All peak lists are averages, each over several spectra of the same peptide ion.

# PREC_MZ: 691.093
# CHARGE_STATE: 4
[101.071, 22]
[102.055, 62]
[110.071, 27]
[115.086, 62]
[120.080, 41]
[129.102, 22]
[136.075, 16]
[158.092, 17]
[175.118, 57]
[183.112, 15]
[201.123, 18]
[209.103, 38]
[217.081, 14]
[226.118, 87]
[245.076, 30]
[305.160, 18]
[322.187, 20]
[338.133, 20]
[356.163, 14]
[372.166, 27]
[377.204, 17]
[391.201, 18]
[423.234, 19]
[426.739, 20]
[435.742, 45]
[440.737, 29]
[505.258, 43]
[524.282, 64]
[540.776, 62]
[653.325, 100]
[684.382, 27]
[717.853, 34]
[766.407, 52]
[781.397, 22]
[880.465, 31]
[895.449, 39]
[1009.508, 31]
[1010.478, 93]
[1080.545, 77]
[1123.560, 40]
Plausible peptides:
#1 AHYVLM[Carbamidomethyl]NVEAPQEVIDELETTFR 0.85
#2 AHYVLMNVEAPQE[Carbamidomethyl]VIDELETTFR 0.05
#3 AHYVLMNVE[Carbamidomethyl]APQEVIDELETTFR 0.05
Positional isomers that this scan does not fully resolve.
Modifications: carbamidomethylation on M6; Bonds covered: 11 of 22; Residues the ladder does not order: A1-H2, V4-V14
Explained peaks, assuming the first: 101.071 imm(Q), 102.055 imm(E), 110.071 imm(H), 120.080 imm(F), 136.075 imm(Y), 158.092 y1-NH3, 175.118 y1, 209.103 b2, 217.081 internal-DE-CO, 226.118 internal-PQ, 245.076 internal-DE, 305.160 y2-NH3, 322.187 y2, 372.166 b3, 423.234 y3, 524.282 y4, 653.325 y5, 766.407 y6, 895.449 y7, 1010.478 y8, 1123.560 y9

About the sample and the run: Species: Escherichia coli. Fragmentation type: HCD.